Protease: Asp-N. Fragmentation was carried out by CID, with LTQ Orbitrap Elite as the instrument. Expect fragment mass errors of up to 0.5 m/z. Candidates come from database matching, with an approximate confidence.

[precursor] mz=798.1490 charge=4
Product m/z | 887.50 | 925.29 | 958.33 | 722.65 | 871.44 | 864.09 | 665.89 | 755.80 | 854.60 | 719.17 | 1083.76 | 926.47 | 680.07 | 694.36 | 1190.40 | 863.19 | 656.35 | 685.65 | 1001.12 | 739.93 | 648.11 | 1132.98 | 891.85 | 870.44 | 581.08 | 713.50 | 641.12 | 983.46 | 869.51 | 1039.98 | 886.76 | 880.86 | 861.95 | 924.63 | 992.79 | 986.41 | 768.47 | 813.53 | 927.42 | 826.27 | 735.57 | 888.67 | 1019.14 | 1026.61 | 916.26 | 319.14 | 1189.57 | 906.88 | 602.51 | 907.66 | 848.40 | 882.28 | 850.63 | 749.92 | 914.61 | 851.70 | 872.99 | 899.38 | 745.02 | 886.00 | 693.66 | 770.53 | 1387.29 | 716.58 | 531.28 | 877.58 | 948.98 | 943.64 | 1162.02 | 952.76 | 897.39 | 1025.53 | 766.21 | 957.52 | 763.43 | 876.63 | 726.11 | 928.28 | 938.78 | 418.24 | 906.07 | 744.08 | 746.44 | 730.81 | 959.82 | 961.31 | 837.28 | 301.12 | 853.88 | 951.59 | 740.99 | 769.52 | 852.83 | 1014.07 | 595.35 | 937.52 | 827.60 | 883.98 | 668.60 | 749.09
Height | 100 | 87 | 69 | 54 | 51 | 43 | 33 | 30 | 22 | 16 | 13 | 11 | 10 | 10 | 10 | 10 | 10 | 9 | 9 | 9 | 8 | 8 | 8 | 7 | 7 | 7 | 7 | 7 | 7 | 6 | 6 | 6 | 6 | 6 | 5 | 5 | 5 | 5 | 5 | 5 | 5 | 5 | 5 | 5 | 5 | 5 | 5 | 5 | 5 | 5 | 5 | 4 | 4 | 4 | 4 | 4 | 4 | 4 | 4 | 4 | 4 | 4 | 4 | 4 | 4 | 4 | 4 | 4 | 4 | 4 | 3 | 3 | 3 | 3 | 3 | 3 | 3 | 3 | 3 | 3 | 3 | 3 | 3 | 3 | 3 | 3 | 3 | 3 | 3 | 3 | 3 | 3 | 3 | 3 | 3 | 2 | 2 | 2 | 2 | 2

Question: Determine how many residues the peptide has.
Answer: 32 residues in total.

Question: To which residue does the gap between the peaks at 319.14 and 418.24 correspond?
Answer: Observed 99.10, residue mass 99.07, matched to valine (V).

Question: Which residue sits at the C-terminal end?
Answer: Glycine, written G.

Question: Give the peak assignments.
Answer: 319.14 (y(3)), 418.24 (y(4)), 531.28 (y(5)), 869.51 (y(9)), 1025.53 (y(11)), 958.33 (b(10)), 656.35 (b(19)^3), 680.07 (b(20)^3), 722.65 (b(21)^3), 1132.98 (b(22)^2), 755.80 (b(22)^3), 887.50 (b(27)^3), 925.29 (b(28)^3)

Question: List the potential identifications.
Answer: DGRFSGGSHGFLIGHVDPEAQVGGPIALVQDG (99%)

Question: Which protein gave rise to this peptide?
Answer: Dihydroxy-acid dehydratase, mitochondrial (SPAC17G8.06c, Q10318), residues 507 to 538.

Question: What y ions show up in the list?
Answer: y3, y4, y5, y9 and y11.

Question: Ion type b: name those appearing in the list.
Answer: b10, b19, b20, b21, b22, b27 and b28.